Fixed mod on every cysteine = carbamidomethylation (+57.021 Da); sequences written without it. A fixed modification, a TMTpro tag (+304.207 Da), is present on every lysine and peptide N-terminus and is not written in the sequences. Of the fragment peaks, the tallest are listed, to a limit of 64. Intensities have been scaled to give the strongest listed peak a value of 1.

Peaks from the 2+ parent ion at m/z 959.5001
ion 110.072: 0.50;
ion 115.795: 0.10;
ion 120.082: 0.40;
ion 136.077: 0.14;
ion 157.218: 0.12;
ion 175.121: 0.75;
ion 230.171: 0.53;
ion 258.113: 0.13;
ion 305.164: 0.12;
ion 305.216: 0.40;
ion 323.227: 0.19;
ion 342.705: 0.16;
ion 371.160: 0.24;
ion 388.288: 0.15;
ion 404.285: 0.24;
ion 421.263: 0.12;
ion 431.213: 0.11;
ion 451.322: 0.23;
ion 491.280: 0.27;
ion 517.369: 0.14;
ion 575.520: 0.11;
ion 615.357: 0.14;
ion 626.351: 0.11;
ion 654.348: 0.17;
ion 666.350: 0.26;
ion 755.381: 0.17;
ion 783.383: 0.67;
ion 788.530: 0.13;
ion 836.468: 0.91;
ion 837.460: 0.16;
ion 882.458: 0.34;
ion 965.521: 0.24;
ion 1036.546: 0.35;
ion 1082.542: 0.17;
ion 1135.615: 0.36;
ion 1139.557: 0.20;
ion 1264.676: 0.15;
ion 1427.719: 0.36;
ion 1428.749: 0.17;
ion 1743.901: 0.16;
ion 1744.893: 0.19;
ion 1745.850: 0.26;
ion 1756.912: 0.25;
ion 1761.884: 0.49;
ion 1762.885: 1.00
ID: GEYEVAEGIGSTVFR
Match probability: 0.99
Elemental formula: C79[13C]7H133N19[15N]2O28 | Theoretical neutral mass: 1916.9804 Da | Intensity explained: 54% | Bond coverage: 10 of 14 | Protein match: BTB/POZ domain-containing protein 10 (Btbd10, Q80X66) | Location: 212-226 | Precursor neutral mass: 1916.986 Da
Annotation:
175.121  y1
421.263  y3
666.350  y6
836.468  y8
965.521  y9
1036.546  y10
1135.615  y11
1264.676  y12
1427.719  y13
491.280  b2
654.348  b3
783.383  b4
882.458  b5
1082.542  b7
1139.557  b8
1743.901  b14
305.164  y2-NH3
626.351  a3
120.082  imm(F)
136.077  imm(Y)
305.216  cleaved tag
1744.893  b14 iso1

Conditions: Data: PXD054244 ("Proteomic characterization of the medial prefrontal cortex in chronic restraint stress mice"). The origin of the sample is Mus musculus. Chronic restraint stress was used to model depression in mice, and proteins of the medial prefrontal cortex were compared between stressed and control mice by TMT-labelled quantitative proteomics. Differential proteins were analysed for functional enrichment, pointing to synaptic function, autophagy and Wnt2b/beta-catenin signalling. Experimental condition: material: medial prefrontal cortex. Proteolysis: trypsin. Note that the instrument was Orbitrap Fusion Lumos.